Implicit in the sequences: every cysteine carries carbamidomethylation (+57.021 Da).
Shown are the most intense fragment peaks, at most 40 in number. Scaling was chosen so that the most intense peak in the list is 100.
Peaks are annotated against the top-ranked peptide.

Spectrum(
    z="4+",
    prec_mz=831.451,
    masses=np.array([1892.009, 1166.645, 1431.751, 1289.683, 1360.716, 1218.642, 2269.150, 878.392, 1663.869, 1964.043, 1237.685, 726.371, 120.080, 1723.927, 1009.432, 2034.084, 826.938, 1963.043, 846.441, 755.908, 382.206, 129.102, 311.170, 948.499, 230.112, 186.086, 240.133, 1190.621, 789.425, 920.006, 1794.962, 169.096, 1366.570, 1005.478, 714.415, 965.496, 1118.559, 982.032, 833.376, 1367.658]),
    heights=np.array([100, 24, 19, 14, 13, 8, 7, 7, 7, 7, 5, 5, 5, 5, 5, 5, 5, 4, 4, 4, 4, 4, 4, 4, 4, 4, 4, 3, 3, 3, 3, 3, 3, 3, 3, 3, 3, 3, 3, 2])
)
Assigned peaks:
  714.415 y7
  1166.645 y13
  1237.685 y14 +A
  755.908 y17^2 +TTA
  826.938 y19^2 +AA
  1723.927 y20 +A
  1794.962 y21 +A
  1892.009 y22 +P
  1963.043 y23 +A
  982.032 y23^2
  2034.084 y24 +A
  1218.642 b12
  1289.683 b13 +A
  1360.716 b14 +A
  1431.751 b15 +A
  129.102 y1-H2O
  948.499 b21-H2O^2
  169.096 internal AP
  240.133 internal AAP
  311.170 internal AAAP
  382.206 internal PAAAA
  120.080 immonium F
  1964.043 y23 iso1
Possible peptides: {"VKAFLADPSAFAAAAPAAAATTAAPAAAAAPAKAEAK": 0.90}
PTMs: none; Calculated mass: 3321.7721 Da; Precursor neutral mass: 3321.775 Da; Order taken from the database: V1-A12, T21-A23, P25-A30, P31-K37

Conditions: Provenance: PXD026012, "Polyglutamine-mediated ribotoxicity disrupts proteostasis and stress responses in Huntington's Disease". Species listed for the study: Homo sapiens and Mus musculus. Proteins were digested with trypsin. The peak lists were processed by MaxQuant, which moves fragments of known charge to their 1+ m/z.